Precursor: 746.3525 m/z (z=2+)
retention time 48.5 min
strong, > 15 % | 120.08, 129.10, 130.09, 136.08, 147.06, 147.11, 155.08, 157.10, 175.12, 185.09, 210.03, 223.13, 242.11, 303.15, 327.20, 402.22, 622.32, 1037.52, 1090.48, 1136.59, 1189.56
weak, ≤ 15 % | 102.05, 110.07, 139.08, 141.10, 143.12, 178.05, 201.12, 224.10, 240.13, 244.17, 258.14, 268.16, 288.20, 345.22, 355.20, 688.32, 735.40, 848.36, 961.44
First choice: [+43.0058]-MKVELC[+57.0215]SFSGYK - 0.98
Modified residues: carbamylation on the N-terminus and carbamidomethylation on C6 | Precursor mass error: +0.5 ppm | Matched intensity: 47% | Backbone bonds with an ion: 6 of 11 | Protein match: Large ribosomal subunit protein eL24 (RPL24, P83731) | Residues whose order the peaks leave open: M1-K2, S7-Y11
Peak identities: y1-H2O 129.10 | immonium Y 136.08 | b2 303.15 | y10 1189.56 | y1 147.11 | b3 402.22 | a1 147.06 | immonium F 120.08 | y9 1090.48 | y1-NH3 130.09 | y8 961.44 | y7 848.36 | immonium E 102.05 | y6 688.32

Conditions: Sample organism: Homo sapiens. Experimental condition: material: colon tissue; method: LC-MS/MS, Q Exactive HF. Enzymatic digestion was performed using trypsin. Method used for fragmentation: HCD.